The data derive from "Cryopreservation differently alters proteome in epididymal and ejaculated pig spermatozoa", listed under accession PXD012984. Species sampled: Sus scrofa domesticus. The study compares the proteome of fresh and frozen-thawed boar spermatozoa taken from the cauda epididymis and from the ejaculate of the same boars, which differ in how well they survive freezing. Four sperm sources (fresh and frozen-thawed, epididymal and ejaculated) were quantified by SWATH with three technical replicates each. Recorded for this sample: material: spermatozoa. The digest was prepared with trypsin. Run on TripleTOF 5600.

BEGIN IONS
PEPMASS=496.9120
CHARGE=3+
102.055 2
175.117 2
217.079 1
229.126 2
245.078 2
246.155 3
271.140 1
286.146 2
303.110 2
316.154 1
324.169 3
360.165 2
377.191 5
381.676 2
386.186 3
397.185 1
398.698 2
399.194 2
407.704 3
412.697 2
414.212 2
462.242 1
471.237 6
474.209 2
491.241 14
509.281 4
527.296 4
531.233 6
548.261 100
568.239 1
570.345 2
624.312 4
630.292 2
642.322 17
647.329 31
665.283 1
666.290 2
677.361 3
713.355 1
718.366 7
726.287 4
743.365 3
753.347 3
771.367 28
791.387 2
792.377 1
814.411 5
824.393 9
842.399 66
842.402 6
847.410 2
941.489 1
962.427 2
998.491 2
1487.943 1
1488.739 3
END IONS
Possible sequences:
1) ERQLDEAVGNMAR (near certain, 99%)
Mods: none; Calculated monoisotopic mass: 1487.7151 Da; Matched intensity: 90%; Bonds covered: 11 of 12; Protein's organism: Sus scrofa
Interpreted peaks:
- 102.055: a1+
- 175.117: y1+
- 229.126: y2-NH3+
- 245.078: internal-DE
- 246.155: y2+
- 271.140: internal-VGN
- 286.146: b2+
- 303.110: internal-GNM
- 324.169: y6++
- 360.165: y3-NH3+
- 377.191: y3+
- 386.186: b6++
- 397.185: b3-NH3+
- 412.697: b7-H2O++
- 414.212: b3+
- 462.242: b8-H2O++
- 471.237: b8++
- 474.209: y4-NH3+
- 491.241: y4+
- 509.281: b4-H2O+
- 527.296: b4+
- 531.233: y5-NH3+
- 548.261: y5+
- 624.312: b5-H2O+
- 630.292: y6-NH3+
- 642.322: b5+
- 647.329: y6+
- 718.366: y7+
- 743.365: a6+
- 753.347: b6-H2O+
- 771.367: b6+
- 814.411: a7+
- 824.393: b7-H2O+
- 842.399: b7+
- 847.410: y8+
- 962.427: y9+
- 998.491: b9+